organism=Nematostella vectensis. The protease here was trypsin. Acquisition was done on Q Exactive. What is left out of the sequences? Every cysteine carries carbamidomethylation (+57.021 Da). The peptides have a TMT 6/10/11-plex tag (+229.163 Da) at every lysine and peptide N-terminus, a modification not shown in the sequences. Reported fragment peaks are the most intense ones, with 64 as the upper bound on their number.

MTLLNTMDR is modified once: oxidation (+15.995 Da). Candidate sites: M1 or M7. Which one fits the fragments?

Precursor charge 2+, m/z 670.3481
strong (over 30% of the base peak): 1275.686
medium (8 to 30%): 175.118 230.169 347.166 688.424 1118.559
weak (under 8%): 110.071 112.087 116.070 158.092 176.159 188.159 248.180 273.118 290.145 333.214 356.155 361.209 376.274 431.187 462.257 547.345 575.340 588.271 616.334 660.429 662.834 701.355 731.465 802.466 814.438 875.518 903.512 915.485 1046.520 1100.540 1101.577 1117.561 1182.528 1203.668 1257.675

Placement on M7 fits b1 at 361.209, b3 at 575.340 and b4 at 688.424; placement on M1 does not. Result: site M7, MTLLNTM[Oxidation]DR.

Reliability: near certain
Ion assignments: immonium R-NH3 (112.087), y1-NH3 (158.092), y1 (175.118), intact tag (230.169), y2-NH3 (273.118), y2 (290.145), a1 (333.214), b1 (361.209), b2 (462.257), a3 (547.345), b3 (575.340), y5-CH4SO (588.271), a4 (660.429), b4 (688.424), y6-CH4SO (701.355), b5 (802.466), y7-CH4SO (814.438), a6 (875.518), b6 (903.512), y8-CH4SO (915.485), b8-CH4SO (1101.577)